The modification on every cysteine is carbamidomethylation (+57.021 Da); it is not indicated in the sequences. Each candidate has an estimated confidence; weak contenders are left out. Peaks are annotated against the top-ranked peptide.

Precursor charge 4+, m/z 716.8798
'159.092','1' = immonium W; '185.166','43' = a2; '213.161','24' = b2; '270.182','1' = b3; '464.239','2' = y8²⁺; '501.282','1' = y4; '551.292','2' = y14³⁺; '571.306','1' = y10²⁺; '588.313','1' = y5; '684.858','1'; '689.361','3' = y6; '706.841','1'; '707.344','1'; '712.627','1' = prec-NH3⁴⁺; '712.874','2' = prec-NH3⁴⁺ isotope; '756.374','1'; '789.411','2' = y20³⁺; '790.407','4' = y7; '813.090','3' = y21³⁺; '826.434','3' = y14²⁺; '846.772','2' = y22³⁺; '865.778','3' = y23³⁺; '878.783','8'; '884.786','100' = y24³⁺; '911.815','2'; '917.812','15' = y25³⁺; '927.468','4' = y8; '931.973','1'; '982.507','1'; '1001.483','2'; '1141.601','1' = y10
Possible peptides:
- IVGGTASVRGEWPWQVTLHTTSPTQR [secure, 99%]
Modified residues: none
Chemical formula: C127H198N38O38
Calculated monoisotopic mass: 2863.4729 Da
Share of listed intensity explained: 93%
Cleavages seen: 13 of 25
Protein match: Coagulation factor XI (F11, P03951)
Observed mass: 2863.490 Da
Order not fixed by the main ion series: S7-W12, P13-V16, T17-L18, P23-R26

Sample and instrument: The analysed material came from Homo sapiens. Proteolytic enzyme: trypsin. Precursor fragmentation: HCD.